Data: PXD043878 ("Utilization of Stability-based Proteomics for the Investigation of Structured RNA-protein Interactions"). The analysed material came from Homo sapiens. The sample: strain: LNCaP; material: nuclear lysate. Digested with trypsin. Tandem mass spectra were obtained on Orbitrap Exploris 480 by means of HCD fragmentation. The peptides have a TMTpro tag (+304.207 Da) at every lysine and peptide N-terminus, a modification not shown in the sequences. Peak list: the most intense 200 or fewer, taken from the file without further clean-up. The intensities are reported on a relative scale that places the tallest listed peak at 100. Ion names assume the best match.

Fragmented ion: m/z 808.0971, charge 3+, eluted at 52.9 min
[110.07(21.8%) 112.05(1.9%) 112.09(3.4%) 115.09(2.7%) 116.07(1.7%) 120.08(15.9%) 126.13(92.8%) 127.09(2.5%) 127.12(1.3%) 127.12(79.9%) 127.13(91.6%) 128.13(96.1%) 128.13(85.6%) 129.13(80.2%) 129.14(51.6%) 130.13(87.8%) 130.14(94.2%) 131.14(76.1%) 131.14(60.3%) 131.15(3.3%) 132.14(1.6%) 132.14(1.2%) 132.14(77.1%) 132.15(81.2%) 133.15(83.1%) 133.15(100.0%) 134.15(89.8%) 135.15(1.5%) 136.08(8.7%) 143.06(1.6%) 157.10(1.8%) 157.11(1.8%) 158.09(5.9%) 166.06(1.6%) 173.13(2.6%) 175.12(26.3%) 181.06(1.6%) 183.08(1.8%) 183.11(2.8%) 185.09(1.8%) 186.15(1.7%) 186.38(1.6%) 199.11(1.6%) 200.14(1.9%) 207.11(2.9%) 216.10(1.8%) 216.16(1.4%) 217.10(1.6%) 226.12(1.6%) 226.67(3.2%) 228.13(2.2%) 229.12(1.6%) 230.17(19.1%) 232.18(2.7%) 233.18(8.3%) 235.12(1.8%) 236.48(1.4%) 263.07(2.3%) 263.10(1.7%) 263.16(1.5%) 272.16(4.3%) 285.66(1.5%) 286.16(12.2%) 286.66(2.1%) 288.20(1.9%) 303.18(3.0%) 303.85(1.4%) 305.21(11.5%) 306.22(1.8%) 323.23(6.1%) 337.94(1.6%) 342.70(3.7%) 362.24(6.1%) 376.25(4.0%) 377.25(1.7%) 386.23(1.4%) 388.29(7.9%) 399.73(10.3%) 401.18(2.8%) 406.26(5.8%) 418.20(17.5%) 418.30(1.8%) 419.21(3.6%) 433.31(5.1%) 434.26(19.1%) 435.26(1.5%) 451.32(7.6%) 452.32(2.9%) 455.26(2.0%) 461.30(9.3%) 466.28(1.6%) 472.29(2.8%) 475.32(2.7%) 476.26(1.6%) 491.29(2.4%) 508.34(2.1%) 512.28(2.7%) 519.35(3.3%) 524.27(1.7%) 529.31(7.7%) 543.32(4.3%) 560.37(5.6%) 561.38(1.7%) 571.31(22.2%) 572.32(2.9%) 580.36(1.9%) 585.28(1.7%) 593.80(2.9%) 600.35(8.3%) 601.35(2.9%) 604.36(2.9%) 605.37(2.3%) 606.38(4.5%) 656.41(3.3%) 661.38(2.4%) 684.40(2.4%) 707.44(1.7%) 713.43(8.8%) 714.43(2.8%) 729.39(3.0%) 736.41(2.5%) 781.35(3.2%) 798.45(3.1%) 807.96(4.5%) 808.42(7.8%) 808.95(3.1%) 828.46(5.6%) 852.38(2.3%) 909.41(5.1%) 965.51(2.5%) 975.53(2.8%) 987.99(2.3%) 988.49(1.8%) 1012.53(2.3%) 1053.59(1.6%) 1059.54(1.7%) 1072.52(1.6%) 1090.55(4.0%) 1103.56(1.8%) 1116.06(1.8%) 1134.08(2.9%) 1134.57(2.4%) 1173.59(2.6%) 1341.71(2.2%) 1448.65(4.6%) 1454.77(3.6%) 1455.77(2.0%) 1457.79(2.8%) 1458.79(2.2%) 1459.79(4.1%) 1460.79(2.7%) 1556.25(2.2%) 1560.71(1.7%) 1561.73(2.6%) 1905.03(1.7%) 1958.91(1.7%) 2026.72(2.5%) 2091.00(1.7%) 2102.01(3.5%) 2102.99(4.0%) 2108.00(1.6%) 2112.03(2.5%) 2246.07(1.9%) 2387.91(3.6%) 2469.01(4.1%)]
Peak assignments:
| m/z | ion |
|---|---|
| 175.12 | y1 +R |
| 418.20 | y3 +NE |
| 781.35 | y6 +FTD |
| 852.38 | y7 +A |
| 909.41 | y8 +G |
| 1341.71 | y9 +K |
| 362.24 | b1 +G |
| 461.30 | b2 +V |
| 560.37 | b3 +V |
| 707.44 | b4 +F |
| 157.11 | y1-H2O |
| 158.09 | y1-NH3 |
| 401.18 | y3-NH3 |
| 1116.06 | b15-NH3^2+ |
| 433.31 | a2 |
| 112.09 | immonium R-NH3 |
| 120.08 | immonium F |
| 305.21 | cleaved tag |
| 126.13 | reporter |
| 127.12 | reporter |
| 127.12 | reporter |
| 127.13 | reporter |
| 128.13 | reporter |
| 128.13 | reporter |
| 129.13 | reporter |
| 129.14 | reporter |
| 130.13 | reporter |
| 130.14 | reporter |
| 131.14 | reporter |
| 131.14 | reporter |
| 131.15 | reporter |
| 132.14 | reporter |
| 132.14 | reporter |
| 132.14 | reporter |
| 132.15 | reporter |
| 133.15 | reporter |
| 133.15 | reporter |
| 134.15 | reporter |
| 135.15 | reporter |
| 306.22 | cleaved tag isotope |
| 419.21 | y3 isotope |
| 561.38 | b3 isotope |
Peptide call: GVVFNEMKGAFTDNER (prob. 0.99)
Share of listed intensity explained: 77%
Species: Homo sapiens
Precursor neutral mass: 2421.269 Da
Residues the ladder does not order: N5-M7, F11-D13, N14-E15